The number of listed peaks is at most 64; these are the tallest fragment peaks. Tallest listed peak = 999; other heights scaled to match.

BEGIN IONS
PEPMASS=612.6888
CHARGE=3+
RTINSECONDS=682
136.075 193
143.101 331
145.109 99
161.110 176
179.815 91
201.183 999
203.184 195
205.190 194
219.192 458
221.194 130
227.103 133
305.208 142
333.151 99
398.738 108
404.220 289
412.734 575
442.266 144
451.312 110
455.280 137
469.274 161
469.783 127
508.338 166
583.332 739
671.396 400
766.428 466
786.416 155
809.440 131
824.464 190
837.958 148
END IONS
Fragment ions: 451.312 y1 +K[iTRAQ8plex], 508.338 y2 +G, 671.396 y3 +Y, 786.416 y4 +D, 442.266 b1 +[iTRAQ8plex]-H, 824.464 b4 +RPE, 412.734 b4^2, 469.274 b5^2 +L, 583.332 b7^2 +ID, 404.220 b4-NH3^2, 227.103 internal-PE, 136.075 Y immonium, 305.208 intact tag
First choice: [iTRAQ8plex]-HRPELIDYGK[iTRAQ8plex], probability 99%
PTMs: an iTRAQ 8-plex tag on the N-terminus and an iTRAQ 8-plex tag on K10
Chemical formula: C69[13C]14H134N22[15N]2O22
Calculated monoisotopic mass: 1835.0515 Da
Error: -3.8 ppm
Intensity explained: 47%
Observed mass: 1835.045 Da
Order not fixed by the main ion series: R2-E4

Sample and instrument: Protease: trypsin. Instrument | Q Exactive.